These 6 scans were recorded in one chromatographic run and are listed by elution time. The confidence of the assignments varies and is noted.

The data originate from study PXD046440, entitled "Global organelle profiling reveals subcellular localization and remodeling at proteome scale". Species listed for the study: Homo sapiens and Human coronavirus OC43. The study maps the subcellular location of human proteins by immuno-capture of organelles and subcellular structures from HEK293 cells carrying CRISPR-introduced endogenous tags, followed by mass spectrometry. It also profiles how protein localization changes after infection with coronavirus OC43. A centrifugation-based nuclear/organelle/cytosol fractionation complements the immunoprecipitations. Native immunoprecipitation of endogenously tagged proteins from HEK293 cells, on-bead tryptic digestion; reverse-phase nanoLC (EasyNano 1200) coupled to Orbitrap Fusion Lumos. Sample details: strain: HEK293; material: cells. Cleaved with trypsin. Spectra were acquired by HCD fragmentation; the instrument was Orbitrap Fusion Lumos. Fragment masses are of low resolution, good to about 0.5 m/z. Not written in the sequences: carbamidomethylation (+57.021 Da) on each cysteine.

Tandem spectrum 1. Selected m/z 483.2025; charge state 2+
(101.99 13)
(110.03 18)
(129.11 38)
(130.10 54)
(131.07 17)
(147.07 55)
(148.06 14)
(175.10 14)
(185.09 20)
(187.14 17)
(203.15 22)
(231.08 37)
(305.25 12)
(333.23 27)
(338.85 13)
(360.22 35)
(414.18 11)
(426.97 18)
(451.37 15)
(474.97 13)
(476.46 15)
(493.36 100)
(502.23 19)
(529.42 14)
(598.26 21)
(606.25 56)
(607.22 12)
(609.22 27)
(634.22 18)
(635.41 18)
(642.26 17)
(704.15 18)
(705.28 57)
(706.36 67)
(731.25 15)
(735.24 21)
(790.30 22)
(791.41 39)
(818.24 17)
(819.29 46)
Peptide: DDEICGTR (90%)
Peak assignments: 175.10 y1, 203.15 a2, 231.08 b2, 333.23 y3, 360.22 b3, 493.36 y4, 606.25 y5, 607.22 y5 M+1, 735.24 y6, 791.41 b7

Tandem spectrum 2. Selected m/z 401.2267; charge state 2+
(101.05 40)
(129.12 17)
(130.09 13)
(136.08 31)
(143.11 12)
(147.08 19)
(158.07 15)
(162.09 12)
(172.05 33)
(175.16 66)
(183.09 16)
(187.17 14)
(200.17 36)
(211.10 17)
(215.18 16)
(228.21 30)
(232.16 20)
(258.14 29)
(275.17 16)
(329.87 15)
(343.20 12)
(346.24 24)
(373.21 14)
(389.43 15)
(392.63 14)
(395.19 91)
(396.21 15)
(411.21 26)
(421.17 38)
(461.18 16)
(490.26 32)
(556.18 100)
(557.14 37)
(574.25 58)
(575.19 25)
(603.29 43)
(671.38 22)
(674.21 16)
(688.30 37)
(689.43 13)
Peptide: INLDAQK (98%)
Peak assignments: 147.08 y1, 200.17 a2, 211.10 b2-NH3, 228.21 b2, 258.14 y2-NH3, 275.17 y2, 346.24 y3, 461.18 y4, 574.25 y5, 575.19 y5 M+1, 688.30 y6, 689.43 y6 M+1

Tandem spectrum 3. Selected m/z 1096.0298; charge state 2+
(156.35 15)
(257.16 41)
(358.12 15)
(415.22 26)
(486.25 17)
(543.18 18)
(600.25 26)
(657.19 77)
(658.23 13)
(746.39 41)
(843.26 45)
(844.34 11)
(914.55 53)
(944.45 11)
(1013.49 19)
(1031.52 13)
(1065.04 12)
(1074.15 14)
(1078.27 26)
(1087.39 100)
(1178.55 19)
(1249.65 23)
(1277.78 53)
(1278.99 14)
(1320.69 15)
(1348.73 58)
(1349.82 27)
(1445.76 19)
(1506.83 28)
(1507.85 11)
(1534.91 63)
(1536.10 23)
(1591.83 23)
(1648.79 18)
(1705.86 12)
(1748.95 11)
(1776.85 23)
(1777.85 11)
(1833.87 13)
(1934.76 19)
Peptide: not identified

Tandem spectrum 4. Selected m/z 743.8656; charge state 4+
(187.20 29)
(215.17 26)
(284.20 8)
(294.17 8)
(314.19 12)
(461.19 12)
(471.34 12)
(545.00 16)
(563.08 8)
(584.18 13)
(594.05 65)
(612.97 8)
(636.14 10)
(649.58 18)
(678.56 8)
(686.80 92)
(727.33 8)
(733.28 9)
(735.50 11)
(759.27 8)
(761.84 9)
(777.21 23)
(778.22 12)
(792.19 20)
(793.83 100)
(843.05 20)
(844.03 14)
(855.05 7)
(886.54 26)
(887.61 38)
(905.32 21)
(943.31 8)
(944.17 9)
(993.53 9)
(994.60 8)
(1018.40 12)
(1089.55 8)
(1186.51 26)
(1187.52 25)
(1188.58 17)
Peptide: unidentified

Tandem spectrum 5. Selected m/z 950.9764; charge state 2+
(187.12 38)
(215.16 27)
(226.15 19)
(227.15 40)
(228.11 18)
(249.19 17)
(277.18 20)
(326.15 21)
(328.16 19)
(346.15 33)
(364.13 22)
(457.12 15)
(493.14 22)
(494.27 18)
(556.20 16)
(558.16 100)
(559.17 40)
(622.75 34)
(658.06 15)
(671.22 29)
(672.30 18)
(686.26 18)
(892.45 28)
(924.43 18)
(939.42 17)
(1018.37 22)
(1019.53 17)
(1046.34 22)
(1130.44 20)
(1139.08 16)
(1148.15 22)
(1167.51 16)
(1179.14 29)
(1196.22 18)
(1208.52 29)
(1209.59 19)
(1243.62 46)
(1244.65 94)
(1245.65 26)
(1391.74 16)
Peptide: EFSFFPQSFILPQDAK (90%)
Peak assignments: 249.19 a2, 277.18 b2, 346.15 b3-H2O, 364.13 b3, 493.14 b4-H2O, 558.16 y5, 559.17 y5 M+1, 622.75 y11(2+), 658.06 b5, 671.22 y6, 1018.37 y9, 1019.53 y9 M+1, 1243.62 y11

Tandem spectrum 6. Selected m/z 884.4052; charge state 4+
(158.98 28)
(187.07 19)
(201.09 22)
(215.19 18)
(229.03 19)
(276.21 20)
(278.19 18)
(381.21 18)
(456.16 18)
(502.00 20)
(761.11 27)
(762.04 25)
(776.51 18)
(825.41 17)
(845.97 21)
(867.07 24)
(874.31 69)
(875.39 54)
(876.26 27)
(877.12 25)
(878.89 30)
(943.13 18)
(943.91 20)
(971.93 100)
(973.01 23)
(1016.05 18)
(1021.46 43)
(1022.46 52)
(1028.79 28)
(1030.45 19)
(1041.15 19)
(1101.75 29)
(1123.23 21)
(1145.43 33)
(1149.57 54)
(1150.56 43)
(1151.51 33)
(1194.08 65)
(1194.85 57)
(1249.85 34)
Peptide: no peptide assigned